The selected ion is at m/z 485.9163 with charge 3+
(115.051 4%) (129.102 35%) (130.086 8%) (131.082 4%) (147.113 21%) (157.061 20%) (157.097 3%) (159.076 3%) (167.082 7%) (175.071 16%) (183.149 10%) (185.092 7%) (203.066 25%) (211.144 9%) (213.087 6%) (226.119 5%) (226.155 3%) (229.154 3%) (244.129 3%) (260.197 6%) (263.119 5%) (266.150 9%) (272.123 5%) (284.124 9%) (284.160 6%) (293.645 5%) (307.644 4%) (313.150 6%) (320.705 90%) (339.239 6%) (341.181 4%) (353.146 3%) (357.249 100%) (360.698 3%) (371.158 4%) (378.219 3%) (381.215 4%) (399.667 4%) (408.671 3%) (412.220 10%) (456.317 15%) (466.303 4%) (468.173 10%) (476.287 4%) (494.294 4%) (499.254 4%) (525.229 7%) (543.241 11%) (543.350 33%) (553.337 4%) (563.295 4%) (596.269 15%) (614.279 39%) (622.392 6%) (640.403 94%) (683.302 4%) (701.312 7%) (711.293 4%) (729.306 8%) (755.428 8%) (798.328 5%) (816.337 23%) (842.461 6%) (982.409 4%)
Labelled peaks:
147.113 y(1)
260.197 y(2)
357.249 y(3)
456.317 y(4)
543.350 y(5)
640.403 y(6)
320.705 y(6)++
755.428 y(7)
378.219 y(7)++
842.461 y(8)
563.295 y(11)++
203.066 b(2)
543.241 b(5)
272.123 b(5)++
614.279 b(6)
307.644 b(6)++
701.312 b(7)
816.337 b(8)
408.671 b(8)++
129.102 y(1)-H2O
130.086 y(1)-NH3
339.239 y(3)-H2O
622.392 y(6)-H2O
313.150 b(3)-H2O
525.229 b(5)-H2O
263.119 b(5)-H2O++
596.269 b(6)-H2O
683.302 b(7)-H2O
798.328 b(8)-H2O
399.667 b(8)-H2O++
982.409 b(10)-H2O
175.071 a(2)
131.082 internal AS-CO
157.097 internal PS-CO
159.076 internal AS
167.082 internal PS-H2O
183.149 internal PL-CO
185.092 internal PS
211.144 internal PL
213.087 internal PN[+0.9840]
226.155 internal KP
244.129 internal DK
266.150 internal PSV-H2O
284.124 internal PN[+0.9840]A
284.160 internal PSV
341.181 internal DKP
371.158 internal PN[+0.9840]AS
381.215 internal PSVP
412.220 internal KPN[+0.9840]A
494.294 internal PSVPL
Match: SDKPN[+0.9840]ASDPSVPLK (confidence 0.99)
Chemical formula: C62H102N16O24; Monoisotopic mass: 1454.7253 Da; Mass error: +1.2 ppm; Share of listed intensity explained: 90%; Backbone bonds with an ion: 11 of 13; Protein's organism: Homo sapiens

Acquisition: Sample organism: Homo sapiens. Proteins were proteolysed with trypsin. Fragment ions were generated by HCD.